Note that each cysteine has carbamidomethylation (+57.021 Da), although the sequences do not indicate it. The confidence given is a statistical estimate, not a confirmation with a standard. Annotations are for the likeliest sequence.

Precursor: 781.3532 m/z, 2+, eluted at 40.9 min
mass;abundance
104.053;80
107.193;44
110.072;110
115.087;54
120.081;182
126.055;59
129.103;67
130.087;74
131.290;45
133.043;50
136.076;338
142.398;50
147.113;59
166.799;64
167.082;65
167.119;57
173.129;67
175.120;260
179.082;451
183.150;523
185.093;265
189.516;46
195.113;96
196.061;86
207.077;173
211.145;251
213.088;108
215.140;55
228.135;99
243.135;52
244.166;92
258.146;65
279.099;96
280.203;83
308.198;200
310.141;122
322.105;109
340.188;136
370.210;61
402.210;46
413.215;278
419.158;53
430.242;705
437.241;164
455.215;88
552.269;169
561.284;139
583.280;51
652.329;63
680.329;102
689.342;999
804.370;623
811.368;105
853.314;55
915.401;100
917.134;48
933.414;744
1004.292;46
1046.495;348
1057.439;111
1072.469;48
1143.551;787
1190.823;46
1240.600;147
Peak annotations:
104.053 → imm(M)
136.076 → imm(Y)
167.082 → int. PS-H2O
167.119 → int. PP-CO
175.120 → y_1
179.082 → a_1
183.150 → int. PL-CO
185.093 → int. PS
195.113 → int. PP
207.077 → b_1
211.145 → int. PL
213.088 → int. DP
215.140 → int. LE-CO
243.135 → int. LE
308.198 → int. PPL
310.141 → int. DPP
322.105 → b_2
340.188 → int. PLE
413.215 → y_4-NH3
419.158 → b_3
430.242 → y_4
437.241 → int. PPLE
455.215 → int. PLED
552.269 → int. PPLED
561.284 → y_5
689.342 → y_7
804.370 → y_8
915.401 → y_9-H2O
933.414 → y_9
1046.495 → y_10
1143.551 → y_11
1240.600 → y_12
Proposed sequence: [Carbamyl]-YDPPLEDGAMPSAR (confident, 99%)
Modifications: carbamylation on the N-terminus
Chemical formula: C66H100N18O24S
Theoretical neutral mass: 1560.6879 Da
Mass error: +2.6 ppm
Explained intensity: 79%
Neutral mass: 1560.692 Da

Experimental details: Biological source: Homo sapiens. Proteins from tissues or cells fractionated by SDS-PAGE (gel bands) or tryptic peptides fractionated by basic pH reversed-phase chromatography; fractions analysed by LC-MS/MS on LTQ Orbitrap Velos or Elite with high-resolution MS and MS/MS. Experimental condition: clinical group: histologically normal; time: adult; material: monocytes; extract: basic reversed-phase peptide fractionation; method: basic reversed-phase fractionation, LTQ Orbitrap Velos; fraction: 25. The protease here was trypsin. Precursor fragmentation: HCD.